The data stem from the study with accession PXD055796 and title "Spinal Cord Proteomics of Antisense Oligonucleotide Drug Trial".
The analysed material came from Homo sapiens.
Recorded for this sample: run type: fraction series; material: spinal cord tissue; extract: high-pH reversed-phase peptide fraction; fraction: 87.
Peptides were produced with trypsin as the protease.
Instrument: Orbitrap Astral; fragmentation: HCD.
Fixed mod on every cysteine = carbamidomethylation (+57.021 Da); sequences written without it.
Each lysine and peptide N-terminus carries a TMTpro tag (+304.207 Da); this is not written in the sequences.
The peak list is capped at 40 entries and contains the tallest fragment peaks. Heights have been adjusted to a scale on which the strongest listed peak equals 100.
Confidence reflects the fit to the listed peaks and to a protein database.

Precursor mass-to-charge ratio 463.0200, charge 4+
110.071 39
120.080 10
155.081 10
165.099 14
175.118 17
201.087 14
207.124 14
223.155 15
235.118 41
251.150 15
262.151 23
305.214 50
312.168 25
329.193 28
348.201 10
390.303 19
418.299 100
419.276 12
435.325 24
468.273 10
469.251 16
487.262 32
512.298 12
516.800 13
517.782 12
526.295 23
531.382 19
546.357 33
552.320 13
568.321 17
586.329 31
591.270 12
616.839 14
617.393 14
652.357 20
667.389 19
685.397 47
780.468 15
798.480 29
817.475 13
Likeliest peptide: LQAEAPHIVVGTPGR (confidence 0.99)
Modifications: only the fixed ones | Molecular formula: C76[13C]7H138N22[15N]2O23 | Error: -1.8 ppm | Bonds covered: 12 of 14 | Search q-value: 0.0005 | Protein match: Eukaryotic initiation factor 4A-II (EIF4A2, Q14240) | Organism: Homo sapiens | Neutral mass: 1848.051 Da | Stretches of unproven order: G11-T12, P13-G14
Peak assignments: 110.071 imm(H); 155.081 internal PG; 165.099 y3++; 175.118 y1+; 201.087 internal AE; 207.124 internal PH-CO; 223.155 internal HI-CO; 235.118 internal PH; 251.150 internal HI; 305.214 intact tag; 312.168 y3-NH3+; 329.193 y3+; 348.201 internal PHI; 390.303 a1+; 418.299 b1+; 468.273 y9++; 469.251 y5-H2O+; 487.262 y5+; 516.800 y10++; 517.782 b7-NH3++; 526.295 b7++; 546.357 b2+; 552.320 y11++; 568.321 y6-H2O+; 586.329 y6+; 616.839 y12++; 617.393 b3+; 652.357 y13++; 667.389 y7-H2O+; 685.397 y7+; 780.468 y8-H2O+; 798.480 y8+; 817.475 b5+